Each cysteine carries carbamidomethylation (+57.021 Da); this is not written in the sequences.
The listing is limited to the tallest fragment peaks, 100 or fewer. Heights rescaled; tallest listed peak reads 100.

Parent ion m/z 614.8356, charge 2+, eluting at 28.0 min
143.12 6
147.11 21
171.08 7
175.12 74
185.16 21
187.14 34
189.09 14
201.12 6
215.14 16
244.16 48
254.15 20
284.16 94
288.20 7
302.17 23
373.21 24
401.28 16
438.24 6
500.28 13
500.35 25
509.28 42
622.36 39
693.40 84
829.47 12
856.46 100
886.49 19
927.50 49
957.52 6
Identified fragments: 147.11 y(1) +K | 244.16 y(2) +P | 438.24 y(4) +GH | 509.28 y(5) +A | 622.36 y(6) +I | 693.40 y(7) +A | 856.46 y(8) +Y | 927.50 y(9) +A | 189.09 b(2) +ST | 302.17 b(3) +L | 373.21 b(4) +A | 171.08 b(2)-H2O | 284.16 b(3)-H2O | 187.14 TL-CO internal | 215.14 TL internal
Rank 1: STLAYAIAGHPK (near certain, 99%)
Elemental formula: C56H89N15O16 | Calculated monoisotopic mass: 1227.6612 Da | Share of listed intensity explained: 73% | Backbone bonds with an ion: 9 of 11 | Precursor neutral mass: 1227.657 Da | Order taken from the database: S1-T2, G9-H10

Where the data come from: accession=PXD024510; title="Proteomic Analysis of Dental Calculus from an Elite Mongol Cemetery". Proteolysis was carried out with trypsin. The measurements were made on Q Exactive.